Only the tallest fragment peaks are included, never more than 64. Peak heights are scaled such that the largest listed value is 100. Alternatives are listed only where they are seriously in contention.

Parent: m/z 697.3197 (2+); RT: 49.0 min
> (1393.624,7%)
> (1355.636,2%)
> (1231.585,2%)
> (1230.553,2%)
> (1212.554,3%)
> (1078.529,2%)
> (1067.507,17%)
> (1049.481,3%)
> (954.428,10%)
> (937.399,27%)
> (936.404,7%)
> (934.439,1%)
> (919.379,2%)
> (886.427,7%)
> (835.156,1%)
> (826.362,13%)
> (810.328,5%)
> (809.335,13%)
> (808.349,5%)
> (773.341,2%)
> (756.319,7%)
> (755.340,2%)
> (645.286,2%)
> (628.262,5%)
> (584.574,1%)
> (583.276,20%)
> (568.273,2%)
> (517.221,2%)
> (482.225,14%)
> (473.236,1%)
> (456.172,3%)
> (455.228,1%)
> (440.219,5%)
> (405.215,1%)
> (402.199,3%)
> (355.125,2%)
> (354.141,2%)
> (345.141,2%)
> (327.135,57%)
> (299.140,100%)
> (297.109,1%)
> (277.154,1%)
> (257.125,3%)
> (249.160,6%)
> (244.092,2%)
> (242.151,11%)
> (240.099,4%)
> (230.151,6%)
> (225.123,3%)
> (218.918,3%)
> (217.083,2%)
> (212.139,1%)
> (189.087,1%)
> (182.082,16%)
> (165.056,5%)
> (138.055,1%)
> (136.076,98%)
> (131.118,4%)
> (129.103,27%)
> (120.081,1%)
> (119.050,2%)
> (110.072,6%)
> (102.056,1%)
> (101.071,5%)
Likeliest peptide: YYIQQDTKGDY
Estimated confidence: firm, 99%
Next best: n/a
PTMs: none | Calculated mass: 1392.6198 Da | Precursor error: +3.6 ppm | Share of listed intensity explained: 81% | Cleavages seen: 8 of 10 | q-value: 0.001 | Measured neutral mass: 1392.625 Da
Fragment matches: y1+ 182.082, y2+ 297.109, y4+ 482.225, y5+ 583.276, y7+ 826.362, y8+ 954.428, y9+ 1067.507, y10+ 1230.553, b2+ 327.135, b3+ 440.219, b4+ 568.273, b10+ 1212.554, y7-H2O+ 808.349, y7-NH3+ 809.335, y8-H2O+ 936.404, y8-NH3+ 937.399, y9-H2O+ 1049.481, a2+ 299.140, precursor+ 1393.624, DT-CO internal 189.087, TK-H2O internal 212.139, DT internal 217.083, TK internal 230.151, IQ internal 242.151, QD internal 244.092, YI-CO internal 249.160, QQ internal 257.125, YI internal 277.154, QDT internal 345.141, DTKG internal 402.199, YIQ internal 405.215, QDTK internal 473.236, imm Q 101.071, imm Y 136.076

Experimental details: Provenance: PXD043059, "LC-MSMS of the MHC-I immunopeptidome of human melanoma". The sample material stems from Homo sapiens. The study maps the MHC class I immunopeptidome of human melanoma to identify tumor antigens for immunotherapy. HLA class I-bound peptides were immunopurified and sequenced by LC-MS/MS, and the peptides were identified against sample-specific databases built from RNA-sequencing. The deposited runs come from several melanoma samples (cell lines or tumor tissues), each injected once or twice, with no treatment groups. Recorded for this sample: extract: MHC class I immunoprecipitated peptides. Data were acquired on peptides that had not been treated with a protease. Spectra from orbitrap.